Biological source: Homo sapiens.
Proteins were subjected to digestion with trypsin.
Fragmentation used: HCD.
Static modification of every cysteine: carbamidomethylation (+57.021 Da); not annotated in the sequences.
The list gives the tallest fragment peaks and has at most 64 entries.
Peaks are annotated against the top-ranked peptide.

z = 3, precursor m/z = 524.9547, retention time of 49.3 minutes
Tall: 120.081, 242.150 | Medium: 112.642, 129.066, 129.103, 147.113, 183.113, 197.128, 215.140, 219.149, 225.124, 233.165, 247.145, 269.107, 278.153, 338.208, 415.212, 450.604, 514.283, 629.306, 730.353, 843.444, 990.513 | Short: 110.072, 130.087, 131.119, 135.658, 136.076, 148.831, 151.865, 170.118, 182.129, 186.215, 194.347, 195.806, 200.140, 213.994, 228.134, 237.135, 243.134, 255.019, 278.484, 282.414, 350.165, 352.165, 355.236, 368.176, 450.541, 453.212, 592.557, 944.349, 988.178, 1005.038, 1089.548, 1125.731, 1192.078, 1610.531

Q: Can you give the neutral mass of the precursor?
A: 1571.842 Da; that is (m/z − 1.00728) times 3.

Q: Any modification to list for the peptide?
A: No, none to report.

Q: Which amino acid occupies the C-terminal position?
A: Residue: lysine (K).

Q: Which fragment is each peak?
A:
mz,ion
147.11,y1 +K
278.15,y2 +M
415.21,y3 +H
514.28,y4 +V
629.31,y5 +D
730.35,y6 +T
843.44,y7 +L
990.51,y8 +F
243.13,b2 +EI
129.10,y1-H2O
130.09,y1-NH3
225.12,b2-H2O
338.21,b3-H2O
215.14,a2
200.14,internal QV-CO
219.15,internal VF-CO
228.13,internal QV
237.14,internal VH
242.15,internal LQ
247.15,internal VF
269.11,internal HM
352.17,internal DVH
355.24,internal ILQ
368.18,internal VHM
453.21,internal TDVH
110.07,immonium H
120.08,immonium F

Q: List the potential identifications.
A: EILQVFLTDVHMK - 99%

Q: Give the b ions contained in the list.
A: b2.